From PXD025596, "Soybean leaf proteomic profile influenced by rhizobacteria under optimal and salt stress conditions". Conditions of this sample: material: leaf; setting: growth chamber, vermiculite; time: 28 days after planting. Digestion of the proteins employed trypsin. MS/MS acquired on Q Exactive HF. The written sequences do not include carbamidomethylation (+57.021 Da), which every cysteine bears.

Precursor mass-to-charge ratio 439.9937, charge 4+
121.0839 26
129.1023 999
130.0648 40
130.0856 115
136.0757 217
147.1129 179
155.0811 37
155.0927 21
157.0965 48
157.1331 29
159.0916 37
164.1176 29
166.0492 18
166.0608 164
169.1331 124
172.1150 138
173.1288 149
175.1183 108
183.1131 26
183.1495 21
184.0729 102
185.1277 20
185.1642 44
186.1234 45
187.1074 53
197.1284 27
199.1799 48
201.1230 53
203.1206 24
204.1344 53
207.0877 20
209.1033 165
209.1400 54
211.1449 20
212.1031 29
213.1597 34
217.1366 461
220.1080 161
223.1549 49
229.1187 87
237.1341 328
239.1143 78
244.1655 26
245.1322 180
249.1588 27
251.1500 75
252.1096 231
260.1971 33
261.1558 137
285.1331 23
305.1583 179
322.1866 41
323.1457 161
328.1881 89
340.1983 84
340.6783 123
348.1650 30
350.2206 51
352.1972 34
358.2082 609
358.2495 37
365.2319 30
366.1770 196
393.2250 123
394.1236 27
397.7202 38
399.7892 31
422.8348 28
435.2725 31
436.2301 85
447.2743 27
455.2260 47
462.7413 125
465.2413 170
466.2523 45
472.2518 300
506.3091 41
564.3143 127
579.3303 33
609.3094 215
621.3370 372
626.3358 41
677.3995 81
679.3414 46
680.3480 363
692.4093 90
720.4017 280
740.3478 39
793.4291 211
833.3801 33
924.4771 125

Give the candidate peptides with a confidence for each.
GVVHIDVIMLAHNPGGK, very strong, 99%

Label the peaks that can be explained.
129.10,a2
130.09,y1-NH3
147.11,y1
155.08,int(PG)
157.10,b2
157.13,int(LA-CO)
185.13,int(LA)
185.16,int(VI-CO)
186.12,y2-H2O
187.11,y2-NH3
201.12,int(ID-CO)
204.13,y2
209.10,int(AH)
209.14,int(VH-CO)
212.10,int(NP)
213.16,int(VI)
217.14,int(IM-CO)
223.15,int(HI-CO)
229.12,int(ID)
237.13,int(VH)
245.13,int(IM)
251.15,int(HI)
252.11,int(HN)
261.16,y3
305.16,y6(2+)
322.19,int(LAH)
323.15,int(AHN)
328.19,int(IDV)
340.20,y4-H2O
340.68,y7(2+)
350.22,int(VHI)
358.21,y4
365.23,a4
366.18,int(HID)
393.23,b4
436.23,int(LAHN)
455.23,y5-NH3
462.74,y9(2+)
472.25,y5
506.31,b5
609.31,y6
621.34,b6
626.34,y12(2+)
680.35,y7
692.41,a7
720.40,b7
793.43,y8
924.48,y9

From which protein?
caffeate O-methyltransferase (LOC100777636, I1KB23), residues 312 to 328; the same sequence is also encoded elsewhere (other genes: 4).

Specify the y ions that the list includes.
y1, y2, y3, y4, y5, y6, y7, y8, y9 and y12.

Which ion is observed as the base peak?
m/z 129.1023 corresponds to a2, i.e. the first 2 residues (GV), charge 1+, minus CO.

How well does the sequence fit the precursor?
The theoretical value, m/z 439.9936, yields a relative error of +0.2 ppm.